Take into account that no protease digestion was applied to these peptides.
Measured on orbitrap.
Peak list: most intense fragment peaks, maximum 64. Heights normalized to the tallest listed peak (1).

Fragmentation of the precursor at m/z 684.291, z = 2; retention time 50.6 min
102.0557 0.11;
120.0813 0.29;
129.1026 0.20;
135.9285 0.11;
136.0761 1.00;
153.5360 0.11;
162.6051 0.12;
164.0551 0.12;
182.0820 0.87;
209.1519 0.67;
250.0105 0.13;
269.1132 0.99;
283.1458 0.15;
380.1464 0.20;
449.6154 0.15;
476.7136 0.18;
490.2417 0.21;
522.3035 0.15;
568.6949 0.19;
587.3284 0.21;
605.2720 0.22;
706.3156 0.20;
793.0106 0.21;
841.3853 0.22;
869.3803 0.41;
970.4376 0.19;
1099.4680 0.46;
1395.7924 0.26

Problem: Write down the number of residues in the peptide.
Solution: Residue count: 11.

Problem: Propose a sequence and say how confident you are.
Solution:
  RFADDTYTESY, near certain

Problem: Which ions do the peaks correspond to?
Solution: {"182.0820": "y1 +Y", "269.1132": "y2 +S", "490.2417": "b4", "605.2720": "b5 +D", "706.3156": "b6 +T", "869.3803": "b7 +Y", "970.4376": "b8 +T", "1099.4680": "b9 +E", "380.1464": "y3-18", "476.7136": "b8-18^2+", "841.3853": "a7", "102.0557": "imm(E)", "120.0813": "imm(F)", "136.0761": "imm(Y)"}

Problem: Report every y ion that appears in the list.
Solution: y1 and y2.

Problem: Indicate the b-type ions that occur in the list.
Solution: b4, b5, b6, b7, b8 and b9.